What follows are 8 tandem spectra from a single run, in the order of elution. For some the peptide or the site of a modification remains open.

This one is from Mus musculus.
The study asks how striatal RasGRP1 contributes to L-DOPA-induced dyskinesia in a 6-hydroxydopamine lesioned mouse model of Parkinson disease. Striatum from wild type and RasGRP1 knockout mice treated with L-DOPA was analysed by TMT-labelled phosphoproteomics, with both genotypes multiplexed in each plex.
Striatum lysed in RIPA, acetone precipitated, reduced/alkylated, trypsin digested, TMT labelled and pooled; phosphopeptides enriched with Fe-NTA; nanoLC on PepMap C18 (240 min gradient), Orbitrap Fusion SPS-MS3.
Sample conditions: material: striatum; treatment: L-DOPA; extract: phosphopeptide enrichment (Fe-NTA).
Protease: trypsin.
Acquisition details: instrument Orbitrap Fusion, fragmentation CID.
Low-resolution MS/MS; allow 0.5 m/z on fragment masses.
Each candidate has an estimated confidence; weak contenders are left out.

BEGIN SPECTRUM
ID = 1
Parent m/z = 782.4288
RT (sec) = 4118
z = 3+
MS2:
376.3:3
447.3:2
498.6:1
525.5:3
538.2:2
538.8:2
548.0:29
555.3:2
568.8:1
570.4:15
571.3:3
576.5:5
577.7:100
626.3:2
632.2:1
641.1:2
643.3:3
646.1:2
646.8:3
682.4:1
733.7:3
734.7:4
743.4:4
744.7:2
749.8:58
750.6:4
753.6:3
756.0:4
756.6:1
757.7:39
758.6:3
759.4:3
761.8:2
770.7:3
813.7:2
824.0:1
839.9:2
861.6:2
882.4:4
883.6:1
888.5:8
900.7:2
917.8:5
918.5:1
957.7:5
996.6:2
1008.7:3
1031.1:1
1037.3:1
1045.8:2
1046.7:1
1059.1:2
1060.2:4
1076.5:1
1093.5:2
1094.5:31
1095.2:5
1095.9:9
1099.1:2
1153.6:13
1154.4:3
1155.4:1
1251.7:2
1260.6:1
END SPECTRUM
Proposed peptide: [TMT6plex]-TTPS[Phospho]PK[TMT6plex]TPPGSGEPPK[TMT6plex]
Conf.: low
Not ruled out: [TMT6plex]-TTPSPK[TMT6plex]T[Phospho]PPGSGEPPK[TMT6plex], very low; [TMT6plex]-TT[Phospho]PSPK[TMT6plex]TPPGSGEPPK[TMT6plex], very low
The doubt is over which residue is modified.
Protein: Microtubule-associated protein tau (Mapt, P10637)
Fragment matches under the best match: 376.3 y1 | 548.0 y9^2 | 570.4 y3 | 571.3 y3 isotope | 577.7 b7-H3PO4^2 | 749.8 p-H3PO4^3 | 882.4 y7-H2O | 883.6 y7-H2O isotope | 957.7 y14^2 | 1094.5 y9 | 1153.6 b7-H3PO4 | 1251.7 b7

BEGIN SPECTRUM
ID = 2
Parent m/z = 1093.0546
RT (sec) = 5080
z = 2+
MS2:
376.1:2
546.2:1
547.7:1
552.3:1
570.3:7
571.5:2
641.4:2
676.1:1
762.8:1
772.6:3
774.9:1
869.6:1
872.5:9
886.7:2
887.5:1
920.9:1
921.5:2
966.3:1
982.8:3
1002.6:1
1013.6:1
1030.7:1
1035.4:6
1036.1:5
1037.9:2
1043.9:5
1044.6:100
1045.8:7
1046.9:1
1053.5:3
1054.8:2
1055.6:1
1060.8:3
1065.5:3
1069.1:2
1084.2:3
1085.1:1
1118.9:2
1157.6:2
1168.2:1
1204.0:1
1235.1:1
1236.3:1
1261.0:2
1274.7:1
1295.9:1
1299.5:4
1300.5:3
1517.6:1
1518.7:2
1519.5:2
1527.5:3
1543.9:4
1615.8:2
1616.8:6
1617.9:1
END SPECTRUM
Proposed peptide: [TMT6plex]-DMSPS[Phospho]K[TMT6plex]DNMAPPK[TMT6plex]
Conf.: moderate
Not ruled out: [TMT6plex]-DMS[Phospho]PSK[TMT6plex]DNMAPPK[TMT6plex], very low
The doubt is over which residue is modified.
Protein: Capping protein inhibiting regulator of actin like (Cracdl, E9Q3M9)
Fragment matches under the best match: 570.3 y3 | 571.5 y3 isotope | 772.6 y5 | 1084.2 p-H2O^2 | 1299.5 b7 | 1300.5 b7 isotope | 1527.5 b9-NH3

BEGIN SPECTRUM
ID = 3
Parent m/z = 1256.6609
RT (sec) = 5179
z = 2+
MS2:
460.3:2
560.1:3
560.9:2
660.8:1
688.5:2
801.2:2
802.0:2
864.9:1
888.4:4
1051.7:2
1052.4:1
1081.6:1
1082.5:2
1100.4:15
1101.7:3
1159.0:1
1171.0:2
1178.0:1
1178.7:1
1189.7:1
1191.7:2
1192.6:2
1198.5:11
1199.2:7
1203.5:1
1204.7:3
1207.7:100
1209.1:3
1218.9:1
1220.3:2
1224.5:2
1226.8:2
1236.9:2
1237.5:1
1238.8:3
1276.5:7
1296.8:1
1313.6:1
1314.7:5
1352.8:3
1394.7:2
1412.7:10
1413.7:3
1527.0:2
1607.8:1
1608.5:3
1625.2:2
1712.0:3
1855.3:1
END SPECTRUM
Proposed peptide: [TMT6plex]-TEEVLSPDGS[Phospho]PSK[TMT6plex]SPSK[TMT6plex]
Conf.: low
Not ruled out: [TMT6plex]-TEEVLSPDGSPSK[TMT6plex]S[Phospho]PSK[TMT6plex], very low; [TMT6plex]-TEEVLSPDGSPS[Phospho]K[TMT6plex]SPSK[TMT6plex], very low
The doubt is over which residue is modified.
Protein: Gamma-adducin (Add3, Q9QYB5)
Fragment matches under the best match: 560.1 y3 | 688.5 b4 | 888.4 b6 | 1100.4 b8 | 1207.7 p-H3PO4^2 | 1226.8 b10-H3PO4 | 1314.7 y9-H3PO4 | 1394.7 y9-H2O | 1412.7 y9 | 1413.7 y9 isotope | 1527.0 y11-H3PO4 | 1712.0 y12

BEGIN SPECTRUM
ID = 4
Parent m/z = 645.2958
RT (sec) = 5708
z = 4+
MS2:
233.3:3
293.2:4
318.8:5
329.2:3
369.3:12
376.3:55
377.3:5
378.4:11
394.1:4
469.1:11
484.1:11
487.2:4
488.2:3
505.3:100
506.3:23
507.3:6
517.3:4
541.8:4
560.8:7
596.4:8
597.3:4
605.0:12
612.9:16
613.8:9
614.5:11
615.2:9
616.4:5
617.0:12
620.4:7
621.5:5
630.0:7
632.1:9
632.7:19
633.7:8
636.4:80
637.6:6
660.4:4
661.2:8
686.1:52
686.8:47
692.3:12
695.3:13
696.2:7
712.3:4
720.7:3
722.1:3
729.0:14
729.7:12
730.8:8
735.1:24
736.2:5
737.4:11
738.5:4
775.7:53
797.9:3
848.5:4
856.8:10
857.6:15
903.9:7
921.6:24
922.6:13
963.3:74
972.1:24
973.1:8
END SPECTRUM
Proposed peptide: [TMT6plex]-TTRS[Phospho]PDTSAYC[Carbamidomethyl]YETMEK[TMT6plex]
Conf.: moderate
Not ruled out: [TMT6plex]-TT[Phospho]RSPDTSAYC[Carbamidomethyl]YETMEK[TMT6plex], very low; [TMT6plex]-T[Phospho]TRSPDTSAYC[Carbamidomethyl]YETMEK[TMT6plex], very low
The doubt is over which residue is modified.
Protein: Microtubule-associated protein 1B (Map1b, P14873)
Fragment matches under the best match: 318.8 y3^2 | 329.2 b4-H3PO4^2 | 369.3 y4^2 or b4-H2O^2 | 376.3 y1 | 377.3 y1 isotope | 505.3 y2 | 506.3 y2 isotope | 605.0 b9-H2O^2 | 636.4 y3 | 637.6 y3 isotope | 686.8 b10-H2O^2 or b10-NH3^2 | 695.3 b10^2 | 712.3 y9^2 | 737.4 y4 | 738.5 y4 isotope | 775.7 b11^2 | 856.8 b12^2 | 921.6 b13^2 | 963.3 b14-H2O^2 or b14-NH3^2 | 972.1 b14^2

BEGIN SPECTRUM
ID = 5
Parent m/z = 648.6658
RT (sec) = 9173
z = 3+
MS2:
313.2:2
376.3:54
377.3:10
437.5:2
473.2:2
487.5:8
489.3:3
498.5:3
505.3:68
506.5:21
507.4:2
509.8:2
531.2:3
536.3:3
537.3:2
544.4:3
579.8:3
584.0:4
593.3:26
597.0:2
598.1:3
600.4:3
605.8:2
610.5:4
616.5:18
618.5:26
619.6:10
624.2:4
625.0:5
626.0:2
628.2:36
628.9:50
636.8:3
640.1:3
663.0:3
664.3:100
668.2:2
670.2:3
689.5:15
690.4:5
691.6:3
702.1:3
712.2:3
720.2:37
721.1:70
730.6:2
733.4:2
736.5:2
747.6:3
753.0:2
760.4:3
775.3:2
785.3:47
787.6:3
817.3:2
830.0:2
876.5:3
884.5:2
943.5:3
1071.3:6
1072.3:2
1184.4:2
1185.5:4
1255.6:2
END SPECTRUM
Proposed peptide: [TMT6plex]-DTTS[Phospho]PMELAALEK[TMT6plex]
Conf.: moderate
Not ruled out: [TMT6plex]-DTT[Phospho]SPMELAALEK[TMT6plex], very low; [TMT6plex]-DT[Phospho]TSPMELAALEK[TMT6plex], very low
The doubt is over which residue is modified.
Protein: Phosphofurin acidic cluster sorting protein 1 (Pacs1, Q8K212)
Fragment matches under the best match: 376.3 y1 | 377.3 y1 isotope | 505.3 y2 | 506.5 y2 isotope | 536.3 b7^2 | 600.4 y3-H2O | 618.5 y3 | 619.6 y3 isotope | 628.2 b9^2 | 664.3 b10^2 | 689.5 y4 | 720.2 b11^2 | 760.4 y5 | 785.3 b12^2 | 1255.6 b9

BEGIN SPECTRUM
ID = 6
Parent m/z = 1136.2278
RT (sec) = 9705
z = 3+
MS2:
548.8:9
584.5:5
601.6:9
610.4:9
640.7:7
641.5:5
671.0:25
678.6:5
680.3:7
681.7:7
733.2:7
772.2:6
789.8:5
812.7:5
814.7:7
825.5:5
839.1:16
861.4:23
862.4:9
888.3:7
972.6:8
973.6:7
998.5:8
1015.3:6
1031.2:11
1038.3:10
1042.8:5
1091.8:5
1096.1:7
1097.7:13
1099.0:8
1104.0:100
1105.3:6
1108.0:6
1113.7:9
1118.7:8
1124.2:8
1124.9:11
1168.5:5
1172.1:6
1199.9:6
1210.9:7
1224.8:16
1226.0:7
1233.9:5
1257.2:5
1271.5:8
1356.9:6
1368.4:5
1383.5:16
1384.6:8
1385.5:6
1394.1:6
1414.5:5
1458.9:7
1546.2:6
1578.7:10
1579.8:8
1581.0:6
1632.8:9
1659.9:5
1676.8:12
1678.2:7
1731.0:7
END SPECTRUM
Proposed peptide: [TMT6plex]-SPPVAMETASTGMAAVPDALDHS[Phospho]PSSTLK[TMT6plex]
Conf.: very high
Chemical formula: C137[13C]8H239N34[15N]2O51PS2; Bond coverage: 6 of 28; Protein: Reticulon-1 (Rtn1, Q8K0T0)
Fragment matches: 610.4 b4 | 839.1 y13^2 | 861.4 y6 | 862.4 y6 isotope | 1031.2 y28^3 | 1113.7 b9 | 1224.8 b23-H3PO4^2 or y22-H2O^2 | 1578.7 y13-H3PO4 | 1579.8 y12 | 1581.0 y12 isotope | 1659.9 y13-NH3 | 1676.8 y13 | 1731.0 b16

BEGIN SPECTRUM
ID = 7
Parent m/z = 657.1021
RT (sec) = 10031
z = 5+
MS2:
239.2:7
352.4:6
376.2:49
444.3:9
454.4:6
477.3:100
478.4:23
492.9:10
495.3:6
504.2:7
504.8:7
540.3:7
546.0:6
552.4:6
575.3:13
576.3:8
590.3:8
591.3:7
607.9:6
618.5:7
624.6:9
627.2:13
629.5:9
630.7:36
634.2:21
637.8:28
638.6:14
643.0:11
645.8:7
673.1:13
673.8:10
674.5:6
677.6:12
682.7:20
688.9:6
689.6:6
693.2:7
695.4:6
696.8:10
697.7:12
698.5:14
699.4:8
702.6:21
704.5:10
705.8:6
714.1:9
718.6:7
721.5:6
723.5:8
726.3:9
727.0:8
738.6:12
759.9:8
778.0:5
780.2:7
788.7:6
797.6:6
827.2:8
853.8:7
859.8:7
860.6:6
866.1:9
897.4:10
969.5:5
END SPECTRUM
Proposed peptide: [TMT6plex]-DVMSDETNNEETES[Phospho]PSQEFVNITK[TMT6plex]
Conf.: very low
Not ruled out: [TMT6plex]-DVMS[Phospho]DETNNEETESPSQEFVNITK[TMT6plex], very low; [TMT6plex]-DVMSDET[Phospho]NNEETESPSQEFVNITK[TMT6plex], very low; [TMT6plex]-DVMSDETNNEETESPS[Phospho]QEFVNITK[TMT6plex], very low
The doubt is over which residue is modified.
Protein: Microtubule-associated protein 1B (Map1b, P14873)
Fragment matches under the best match: 239.2 y2^2 | 376.2 y1 | 444.3 b2 | 477.3 y2 | 478.4 y2 isotope | 540.3 y7^2 | 575.3 b3 | 590.3 y3 | 637.8 p-H3PO4^5 | 704.5 y4 | 897.4 b14-H3PO4^2

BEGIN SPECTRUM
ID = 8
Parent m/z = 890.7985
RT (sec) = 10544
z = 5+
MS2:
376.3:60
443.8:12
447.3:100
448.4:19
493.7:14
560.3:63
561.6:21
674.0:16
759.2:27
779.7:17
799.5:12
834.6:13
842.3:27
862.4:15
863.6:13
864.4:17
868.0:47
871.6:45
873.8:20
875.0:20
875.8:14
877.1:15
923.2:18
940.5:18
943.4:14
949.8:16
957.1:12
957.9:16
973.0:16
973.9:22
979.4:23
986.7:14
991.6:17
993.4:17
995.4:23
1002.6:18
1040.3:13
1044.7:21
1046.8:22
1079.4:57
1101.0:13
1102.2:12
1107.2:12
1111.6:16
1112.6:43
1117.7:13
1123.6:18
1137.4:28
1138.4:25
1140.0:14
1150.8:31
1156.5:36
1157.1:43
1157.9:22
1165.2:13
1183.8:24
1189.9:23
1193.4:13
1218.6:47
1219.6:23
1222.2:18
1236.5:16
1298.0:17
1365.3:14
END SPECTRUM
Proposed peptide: [TMT6plex]-IDEPNTPYHNM[Oxidation]IGDDEDAYSDS[Phospho]EGNEVMTPDILAK[TMT6plex]
Conf.: very low
Not ruled out: [TMT6plex]-IDEPNT[Phospho]PYHNM[Oxidation]IGDDEDAYSDSEGNEVMTPDILAK[TMT6plex], very low; [TMT6plex]-IDEPNTPYHNM[Oxidation]IGDDEDAYS[Phospho]DSEGNEVMTPDILAK[TMT6plex], very low; [TMT6plex]-IDEPNTPYHNM[Oxidation]IGDDEDAY[Phospho]SDSEGNEVMTPDILAK[TMT6plex], very low
The doubt is over which residue is modified.
Fragment matches under the best match: 376.3 y1 | 447.3 y2 | 448.4 y2 isotope | 560.3 y3 | 759.2 y12^2 | 779.7 b11^2 | 864.4 b13^2 | 871.6 p-H3PO4^5 | 979.4 b15^2 or b7-NH3 | 986.7 y7 | 1117.7 y8 | 1137.4 b18^2 | 1218.6 b19^2